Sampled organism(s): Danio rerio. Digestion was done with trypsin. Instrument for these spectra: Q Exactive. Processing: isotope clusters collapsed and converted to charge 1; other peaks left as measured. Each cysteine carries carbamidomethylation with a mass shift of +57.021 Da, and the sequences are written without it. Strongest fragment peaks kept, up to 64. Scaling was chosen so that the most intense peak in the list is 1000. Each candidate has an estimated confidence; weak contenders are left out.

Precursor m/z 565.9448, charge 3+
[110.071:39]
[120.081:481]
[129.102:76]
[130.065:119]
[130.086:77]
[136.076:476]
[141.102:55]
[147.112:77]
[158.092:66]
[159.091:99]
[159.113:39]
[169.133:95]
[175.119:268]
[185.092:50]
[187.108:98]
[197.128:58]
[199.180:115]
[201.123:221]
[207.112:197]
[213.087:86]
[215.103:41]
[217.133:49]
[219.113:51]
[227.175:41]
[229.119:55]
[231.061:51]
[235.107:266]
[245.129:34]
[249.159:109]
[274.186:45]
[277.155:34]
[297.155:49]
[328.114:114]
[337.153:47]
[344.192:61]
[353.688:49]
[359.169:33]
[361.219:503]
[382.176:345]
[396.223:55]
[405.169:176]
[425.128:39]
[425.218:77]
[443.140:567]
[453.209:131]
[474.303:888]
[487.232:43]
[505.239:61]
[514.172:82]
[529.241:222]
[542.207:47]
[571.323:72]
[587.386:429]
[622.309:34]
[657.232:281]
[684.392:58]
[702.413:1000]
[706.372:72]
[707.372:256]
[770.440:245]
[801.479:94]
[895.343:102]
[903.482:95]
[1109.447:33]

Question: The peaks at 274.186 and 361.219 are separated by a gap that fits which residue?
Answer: Subtraction gives 87.033, which matches the residue mass of serine (S) (87.032).

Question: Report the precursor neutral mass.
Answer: The neutral mass is 1694.813 Da, from (m/z − 1.00728) × 3.

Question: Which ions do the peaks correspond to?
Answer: 175.119 y1 +R | 274.186 y2 +V | 361.219 y3 +S | 474.303 y4 +L | 587.386 y5 +I | 702.413 y6 +D | 801.479 y7 +V | 622.309 y11++ | 235.107 b2 +YA | 382.176 b3 +F | 453.209 b4 +A | 895.343 b8 | 1109.447 b10 +VD | 158.092 y1-NH3 | 344.192 y3-NH3 | 207.112 a2 | 425.218 a4 | 159.113 SV-CO internal | 185.092 PD-CO internal | 187.108 SV internal | 199.180 IL-CO internal | 201.123 LS internal | 213.087 PD internal | 215.103 DV internal | 219.113 AF internal | 227.175 IL internal | 229.119 DI internal | 231.061 DD internal | 328.114 PDD internal | 443.140 PDDD internal | 542.207 PDDDV internal | 657.232 PDDDVD internal | 120.081 F immonium | 136.076 Y immonium

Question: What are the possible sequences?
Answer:
#1 YAFAPDDDVDILSVR, probability 0.99

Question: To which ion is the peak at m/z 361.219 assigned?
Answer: m/z 361.219 is due to y3, that is, the last 3 residues (SVR), charge 1+.

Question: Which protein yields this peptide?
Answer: Apolipoprotein Bb, tandem duplicate 1 isoform X1 (apobb.1, A0A8M2B7H0), residues 3436 to 3450.